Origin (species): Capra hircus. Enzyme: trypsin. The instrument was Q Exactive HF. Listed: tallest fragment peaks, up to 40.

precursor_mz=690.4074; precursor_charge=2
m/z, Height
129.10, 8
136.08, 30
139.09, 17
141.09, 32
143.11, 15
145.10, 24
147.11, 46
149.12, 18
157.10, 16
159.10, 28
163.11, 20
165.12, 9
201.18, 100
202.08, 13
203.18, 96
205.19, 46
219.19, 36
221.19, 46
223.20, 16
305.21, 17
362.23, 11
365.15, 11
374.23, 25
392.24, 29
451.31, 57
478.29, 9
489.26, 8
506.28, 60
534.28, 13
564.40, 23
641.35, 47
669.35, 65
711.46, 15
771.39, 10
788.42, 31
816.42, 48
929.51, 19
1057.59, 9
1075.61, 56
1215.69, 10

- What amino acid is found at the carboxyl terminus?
  Lysine (K).

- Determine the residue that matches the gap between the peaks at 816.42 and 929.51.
  A difference of 113.09 is observed; it matches leucine or isoleucine (L/I), residue mass 113.08.

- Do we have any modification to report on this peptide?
  Yes, specifically an iTRAQ 8-plex tag on the N-terminus and an iTRAQ 8-plex tag on K7.

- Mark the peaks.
  y1 (451.31), y2 (564.40), y3 (711.46), b1 (362.23), b4 (669.35), b5 (816.42), b6 (929.51), a4 (641.35), a5 (788.42), imm Y (136.08), whole tag (305.21)

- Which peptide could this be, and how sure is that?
  [iTRAQ8plex]-GYGSFIK[iTRAQ8plex] (probable, 90%)

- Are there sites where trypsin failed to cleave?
  The peptide contains none.

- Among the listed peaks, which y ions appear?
  y1, y2 and y3.

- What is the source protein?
  EH domain-containing protein 3 (A0A8C2NXQ0), residues 156 to 162.

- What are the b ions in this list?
  b1, b4, b5 and b6.